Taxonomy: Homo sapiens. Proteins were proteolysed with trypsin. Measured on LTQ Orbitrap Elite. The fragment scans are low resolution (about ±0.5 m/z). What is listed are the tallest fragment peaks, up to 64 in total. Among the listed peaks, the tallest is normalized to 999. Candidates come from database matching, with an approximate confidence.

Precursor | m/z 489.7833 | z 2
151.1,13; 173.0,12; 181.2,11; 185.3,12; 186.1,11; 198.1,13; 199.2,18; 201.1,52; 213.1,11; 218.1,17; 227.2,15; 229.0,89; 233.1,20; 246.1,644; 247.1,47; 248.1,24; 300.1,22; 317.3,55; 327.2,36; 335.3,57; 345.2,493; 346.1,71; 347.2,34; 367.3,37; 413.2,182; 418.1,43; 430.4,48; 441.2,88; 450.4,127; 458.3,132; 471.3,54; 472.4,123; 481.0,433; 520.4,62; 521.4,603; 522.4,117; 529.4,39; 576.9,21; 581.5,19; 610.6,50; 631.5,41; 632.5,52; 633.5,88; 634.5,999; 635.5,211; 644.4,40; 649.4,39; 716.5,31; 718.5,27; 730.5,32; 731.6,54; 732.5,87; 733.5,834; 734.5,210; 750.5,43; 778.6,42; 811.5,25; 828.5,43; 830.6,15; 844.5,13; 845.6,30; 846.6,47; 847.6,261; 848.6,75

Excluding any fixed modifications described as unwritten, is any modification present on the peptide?
Yes, it is modified: a SILAC label on K9.

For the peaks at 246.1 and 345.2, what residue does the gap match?
The separation is 99.1, consistent with valine (V) at residue mass 99.1.

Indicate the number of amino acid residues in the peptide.
Its length is 9 residues.

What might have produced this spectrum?
1. MNVLADALK[+4.0251] (prob. 0.99)

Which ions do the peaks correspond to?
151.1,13 ?; 173.0,12 ?; 181.2,11 ?; 185.3,12 ?; 186.1,11 ?; 198.1,13 ?; 199.2,18 ?; 201.1,52 ?; 213.1,11 ?; 218.1,17 ?; 227.2,15 ?; 229.0,89 b2-NH3; 233.1,20 ?; 246.1,644 b2; 247.1,47 ?; 248.1,24 ?; 300.1,22 ?; 317.3,55 ?; 327.2,36 b3-H2O; 335.3,57 y3; 345.2,493 b3; 346.1,71 ?; 347.2,34 ?; 367.3,37 y7++; 413.2,182 ?; 418.1,43 ?; 430.4,48 ?; 441.2,88 b4-NH3; 450.4,127 y4; 458.3,132 b4; 471.3,54 ?; 472.4,123 ?; 481.0,433 precursor-H2O++; 520.4,62 ?; 521.4,603 y5; 522.4,117 y5 isotope; 529.4,39 b5; 576.9,21 ?; 581.5,19 ?; 610.6,50 ?; 631.5,41 ?; 632.5,52 ?; 633.5,88 ?; 634.5,999 y6; 635.5,211 y6 isotope; 644.4,40 b6; 649.4,39 ?; 716.5,31 y7-NH3; 718.5,27 ?; 730.5,32 ?; 731.6,54 ?; 732.5,87 ?; 733.5,834 y7; 734.5,210 y7 isotope; 750.5,43 ?; 778.6,42 ?; 811.5,25 b8-NH3; 828.5,43 b8; 830.6,15 ?; 844.5,13 ?; 845.6,30 ?; 846.6,47 ?; 847.6,261 y8; 848.6,75 y8 isotope

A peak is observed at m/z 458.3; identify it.
Ion: b4. m/z: 458.3. Corresponds to the first 4 residues (MNVL), charge 1+.

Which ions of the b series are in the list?
b2, b3, b4, b5, b6 and b8.

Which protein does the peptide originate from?
Small ribosomal subunit protein uS8 (RPS15A, P62244), residues 4 to 12.

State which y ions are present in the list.
y3, y4, y5, y6, y7 and y8.